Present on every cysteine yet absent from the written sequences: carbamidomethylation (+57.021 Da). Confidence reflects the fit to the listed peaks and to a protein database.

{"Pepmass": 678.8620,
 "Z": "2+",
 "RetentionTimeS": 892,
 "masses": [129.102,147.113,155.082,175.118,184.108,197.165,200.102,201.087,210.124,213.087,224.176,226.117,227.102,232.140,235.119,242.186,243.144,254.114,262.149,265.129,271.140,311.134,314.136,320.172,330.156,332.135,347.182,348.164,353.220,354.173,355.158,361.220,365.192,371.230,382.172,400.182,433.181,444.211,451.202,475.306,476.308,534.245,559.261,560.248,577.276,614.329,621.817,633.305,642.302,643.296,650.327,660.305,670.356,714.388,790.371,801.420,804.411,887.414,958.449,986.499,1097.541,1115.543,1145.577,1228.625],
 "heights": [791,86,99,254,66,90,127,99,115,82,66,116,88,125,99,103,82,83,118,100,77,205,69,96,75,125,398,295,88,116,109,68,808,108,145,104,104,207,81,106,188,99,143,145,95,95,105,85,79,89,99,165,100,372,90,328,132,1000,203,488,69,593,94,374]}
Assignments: 175.118 -> y1 +R, 262.149 -> y2 +S, 361.220 -> y3 +V, 714.388 -> y6 +PQQ, 801.420 -> y7 +S, 986.499 -> y9 +GQ, 1115.543 -> y10 +E, 1228.625 -> y11 +L, 242.186 -> b2 +KL, 371.230 -> b3 +E, 1097.541 -> y10-H2O, 224.176 -> b2-H2O, 353.220 -> b3-H2O, 670.356 -> p-NH3++
Assignment: KLEGQSPQQVSR
Conf.: almost certain, 99%
Next best: none
Chemical formula: C56H97N19O20
Explained intensity: 27%
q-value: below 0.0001
Source protein: Tax1-binding protein 1 homolog (Tax1bp1, Q3UKC1)
Precursor neutral mass: 1355.709 Da

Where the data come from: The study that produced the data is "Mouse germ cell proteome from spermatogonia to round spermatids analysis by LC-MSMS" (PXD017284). Material from Mus musculus was analysed. Cleaved with trypsin. Run on Q Exactive HF, fragmented with HCD.